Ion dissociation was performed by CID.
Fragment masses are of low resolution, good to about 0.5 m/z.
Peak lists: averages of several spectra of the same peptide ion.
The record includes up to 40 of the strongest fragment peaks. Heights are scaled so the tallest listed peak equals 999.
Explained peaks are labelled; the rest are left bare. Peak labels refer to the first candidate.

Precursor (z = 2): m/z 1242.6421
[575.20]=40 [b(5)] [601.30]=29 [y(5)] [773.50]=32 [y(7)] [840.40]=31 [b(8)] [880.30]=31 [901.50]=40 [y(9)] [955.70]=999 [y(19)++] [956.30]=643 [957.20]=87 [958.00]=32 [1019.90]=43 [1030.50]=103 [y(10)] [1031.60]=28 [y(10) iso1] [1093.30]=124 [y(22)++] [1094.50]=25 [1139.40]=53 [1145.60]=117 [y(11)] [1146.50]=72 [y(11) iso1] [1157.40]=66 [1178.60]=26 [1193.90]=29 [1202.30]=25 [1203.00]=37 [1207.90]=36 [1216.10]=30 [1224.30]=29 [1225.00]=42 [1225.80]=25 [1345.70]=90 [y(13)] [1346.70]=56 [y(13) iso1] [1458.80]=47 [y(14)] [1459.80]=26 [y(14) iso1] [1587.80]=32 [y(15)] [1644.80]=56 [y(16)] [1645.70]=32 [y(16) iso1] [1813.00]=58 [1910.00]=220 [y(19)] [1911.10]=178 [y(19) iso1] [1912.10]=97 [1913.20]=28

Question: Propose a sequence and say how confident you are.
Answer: WIFGAPPAGEITVDEGATAAILER (99%)

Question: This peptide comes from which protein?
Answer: Glutamate 5-kinase (proB, P0A7B5), residues 268 to 291.

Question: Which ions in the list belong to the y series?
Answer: y5, y7, y9, y10, y11, y13, y14, y15, y16, y19 and y22.